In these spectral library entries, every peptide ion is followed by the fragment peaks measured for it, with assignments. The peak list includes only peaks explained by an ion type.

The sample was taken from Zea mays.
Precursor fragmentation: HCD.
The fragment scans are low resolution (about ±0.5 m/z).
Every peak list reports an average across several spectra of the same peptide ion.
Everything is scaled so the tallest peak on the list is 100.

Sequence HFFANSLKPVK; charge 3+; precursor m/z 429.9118
704.44 20.21 [b6]
617.46 23.56 [b5]
503.28 47.15 [b4]
471.29 40.07 [y4]
432.27 47.88 [b3]
414.25 75.94 [b3-H2O]
343.33 97.93 [y3]
325.22 21.96 [y3-H2O]
285.16 100.00 [b2]
267.15 43.31 [b2-H2O]
257.19 57.58 [a2]
246.23 24.72 [y2]
147.15 92.89 [y1]
143.12 18.50 [b2^2+]
130.15 61.16 [y1-NH3]
ID confidence: confident

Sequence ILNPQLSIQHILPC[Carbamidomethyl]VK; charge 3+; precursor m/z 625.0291
1308.80 10.41 [y11 isotope]
1307.82 19.46 [y11]
1195.73 11.68 [y10 isotope]
1194.70 30.47 [y10]
994.63 12.71 [y8]
867.55 9.66 [y7 isotope]
866.56 24.91 [y7]
824.22 23.94 [y14^2+]
805.59 13.11 [b14-H2O^2+]
767.21 82.23 [y13^2+]
729.53 17.37 [y6]
718.69 10.06 [y12^2+]
654.59 27.37 [y11^2+]
617.42 9.33 [y5 isotope]
616.42 36.74 [y5]
598.10 20.89 [y10^2+]
511.94 31.79 [y13^3+]
503.38 100.00 [y4]
341.20 12.77 [b3]
227.17 47.36 [b2]
199.21 75.83 [a2]
ID confidence: confident

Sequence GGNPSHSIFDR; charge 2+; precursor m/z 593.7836
959.57 21.19 [y8 isotope]
958.56 58.07 [y8]
862.57 12.43 [y7 isotope]
861.56 41.70 [y7]
775.51 17.29 [y6 isotope]
774.50 68.47 [y6]
638.40 20.12 [y5 isotope]
637.41 88.24 [y5]
585.02 42.63 [precursor-H2O^2+]
550.41 25.27 [y4]
536.99 15.43 [y9^2+]
522.30 9.31 [a6]
479.94 100.00 [y8^2+]
470.97 25.84 [y8-H2O^2+]
437.24 18.67 [y3]
431.32 18.61 [y7^2+]
422.49 14.30 [y7-H2O^2+]
396.20 14.38 [b5-NH3]
387.88 45.87 [y6^2+]
229.13 22.82 [b3]
175.17 56.80 [y1]
ID confidence: confident